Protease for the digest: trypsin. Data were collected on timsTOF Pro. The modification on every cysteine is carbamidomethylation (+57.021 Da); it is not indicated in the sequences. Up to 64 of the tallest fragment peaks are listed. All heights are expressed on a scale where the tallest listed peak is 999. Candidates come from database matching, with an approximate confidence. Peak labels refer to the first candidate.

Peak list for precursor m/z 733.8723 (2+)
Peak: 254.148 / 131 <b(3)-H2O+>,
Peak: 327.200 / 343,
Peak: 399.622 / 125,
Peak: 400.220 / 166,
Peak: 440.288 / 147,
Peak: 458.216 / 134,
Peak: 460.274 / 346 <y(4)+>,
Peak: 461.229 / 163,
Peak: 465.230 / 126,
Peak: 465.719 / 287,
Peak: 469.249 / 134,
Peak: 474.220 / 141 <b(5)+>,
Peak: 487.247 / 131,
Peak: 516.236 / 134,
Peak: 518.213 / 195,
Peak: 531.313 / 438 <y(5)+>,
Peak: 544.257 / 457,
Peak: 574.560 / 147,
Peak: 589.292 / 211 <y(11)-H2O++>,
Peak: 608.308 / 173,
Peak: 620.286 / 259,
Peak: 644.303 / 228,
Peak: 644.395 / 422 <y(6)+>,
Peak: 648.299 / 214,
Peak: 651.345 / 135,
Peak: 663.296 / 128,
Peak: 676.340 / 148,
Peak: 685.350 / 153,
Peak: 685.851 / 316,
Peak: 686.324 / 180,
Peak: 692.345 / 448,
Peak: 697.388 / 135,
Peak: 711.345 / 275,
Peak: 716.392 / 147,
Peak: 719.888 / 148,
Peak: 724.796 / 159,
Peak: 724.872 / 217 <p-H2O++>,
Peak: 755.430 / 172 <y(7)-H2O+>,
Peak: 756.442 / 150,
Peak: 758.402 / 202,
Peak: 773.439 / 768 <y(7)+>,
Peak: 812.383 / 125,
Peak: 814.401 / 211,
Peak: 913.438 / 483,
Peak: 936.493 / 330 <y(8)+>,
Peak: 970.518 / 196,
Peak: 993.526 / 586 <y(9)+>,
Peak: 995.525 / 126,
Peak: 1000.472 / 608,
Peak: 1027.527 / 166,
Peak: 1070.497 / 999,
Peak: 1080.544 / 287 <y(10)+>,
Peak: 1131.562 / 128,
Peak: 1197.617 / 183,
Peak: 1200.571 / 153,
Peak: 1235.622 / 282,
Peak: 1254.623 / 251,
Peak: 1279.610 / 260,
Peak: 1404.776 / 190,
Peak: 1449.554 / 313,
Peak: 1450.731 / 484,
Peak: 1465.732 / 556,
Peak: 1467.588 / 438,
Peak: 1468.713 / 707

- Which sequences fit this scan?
  GTIDSGYEIAEIAK
How sure: almost certain

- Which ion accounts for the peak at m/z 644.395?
  m/z 644.395 is assigned as y(6)+, that is, the last 6 residues (IAEIAK), charge 1+.